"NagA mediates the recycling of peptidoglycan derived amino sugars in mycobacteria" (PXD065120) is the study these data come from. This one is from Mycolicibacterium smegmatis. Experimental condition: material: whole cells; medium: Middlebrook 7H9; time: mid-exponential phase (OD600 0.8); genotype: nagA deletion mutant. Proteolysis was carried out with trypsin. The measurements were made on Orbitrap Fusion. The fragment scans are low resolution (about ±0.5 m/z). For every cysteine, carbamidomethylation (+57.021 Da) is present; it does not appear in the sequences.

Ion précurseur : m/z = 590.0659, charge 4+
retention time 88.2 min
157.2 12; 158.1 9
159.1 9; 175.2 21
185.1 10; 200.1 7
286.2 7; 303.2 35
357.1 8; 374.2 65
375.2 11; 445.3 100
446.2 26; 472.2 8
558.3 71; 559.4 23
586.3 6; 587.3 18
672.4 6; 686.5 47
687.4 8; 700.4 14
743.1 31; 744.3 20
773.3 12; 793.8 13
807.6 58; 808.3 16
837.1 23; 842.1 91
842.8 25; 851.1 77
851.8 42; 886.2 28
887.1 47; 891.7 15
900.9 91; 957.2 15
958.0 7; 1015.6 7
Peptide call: TRVDDLLSDRAELESVLAAGAR (prob. 0.99)
Mods: none | Calculated monoisotopic mass: 2356.2347 Da | Precursor mass error: -0.1 ppm | Backbone bonds with an ion: 15 of 21 | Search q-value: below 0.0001 | Source protein: Tryptophan--tRNA ligase (trpS, A0QSZ6) | Residues: 293-314 | Protein's organism: Mycolicibacterium smegmatis
Fragment ions: 175.2 -> y1, 303.2 -> y3, 374.2 -> y4, 445.3 -> y5, 558.3 -> y6, 773.3 -> y15++, 886.2 -> y17++, 472.2 -> b4, 587.3 -> b5, 700.4 -> b6, 1015.6 -> b9, 586.3 -> b10++, 686.5 -> b12++, 743.1 -> b13++, 807.6 -> b14++, 851.1 -> b15++, 900.9 -> b16++, 957.2 -> b17++, 157.2 -> y1-H2O, 286.2 -> y3-NH3, 842.1 -> b15-H2O++, 891.7 -> b16-H2O++, 375.2 -> y4 M+1, 446.2 -> y5 M+1